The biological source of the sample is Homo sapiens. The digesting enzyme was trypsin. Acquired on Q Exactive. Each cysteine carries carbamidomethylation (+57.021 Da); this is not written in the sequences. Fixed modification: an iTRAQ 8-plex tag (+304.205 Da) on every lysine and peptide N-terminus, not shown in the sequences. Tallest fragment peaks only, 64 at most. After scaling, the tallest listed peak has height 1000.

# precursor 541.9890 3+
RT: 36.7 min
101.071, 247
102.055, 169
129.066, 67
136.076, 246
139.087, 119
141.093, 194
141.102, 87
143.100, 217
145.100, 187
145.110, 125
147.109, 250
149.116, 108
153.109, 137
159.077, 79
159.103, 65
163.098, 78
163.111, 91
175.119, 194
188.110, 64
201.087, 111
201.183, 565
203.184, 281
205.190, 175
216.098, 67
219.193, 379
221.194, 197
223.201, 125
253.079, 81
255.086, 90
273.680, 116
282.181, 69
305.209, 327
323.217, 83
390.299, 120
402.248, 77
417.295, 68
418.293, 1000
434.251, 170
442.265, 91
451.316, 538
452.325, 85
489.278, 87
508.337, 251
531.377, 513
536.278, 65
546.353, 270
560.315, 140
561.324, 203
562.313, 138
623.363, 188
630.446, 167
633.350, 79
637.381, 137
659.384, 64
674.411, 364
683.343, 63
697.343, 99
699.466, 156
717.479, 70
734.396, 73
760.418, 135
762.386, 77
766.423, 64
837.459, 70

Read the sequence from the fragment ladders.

The 3+ precursor ion, m/z 541.9890, has neutral mass 1622.945 Da.

In the y series, reading runs from the C-terminus and begins at water plus a proton (19.018):
y1 451.316: +432.298 = K(+304.21)
y(n) 637.381: +186.065 = a gap that could be W, or A + D, or E + G
y(n) 766.423: +129.042 = E
y(n) 837.459: +71.036 = A
Remainder from the last y ion to MH+: 786.49 = a gap, left open

Start at 1.007 (a proton) and follow the b series from the N-terminus:
b1 418.293: +417.286 = L/I with the terminal +304.21
b2 546.353: +128.060 = Q
b3 674.411: +128.058 = Q

b 674.411 plus y 837.459 differs from the neutral mass plus two protons by 113.09 = L/I

So far the sequence reads LQQLAE<gap 186.065>K, with masses in place of the unread parts. L stands for leucine or isoleucine, which have the same mass.

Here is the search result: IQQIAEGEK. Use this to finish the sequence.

186.065 Da is GE, whose residues add up to 186.064.
Its calculated mass is 1622.945 Da, and the precursor gives 1622.945.

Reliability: 99%
Ion assignments: 451.316: y1+; 637.381: y3+; 766.423: y4+; 837.459: y5+; 418.293: b1+; 546.353: b2+; 674.411: b3+; 390.299: a1+; 101.071: Imm-Q; 102.055: Imm-E; 305.209: tag ion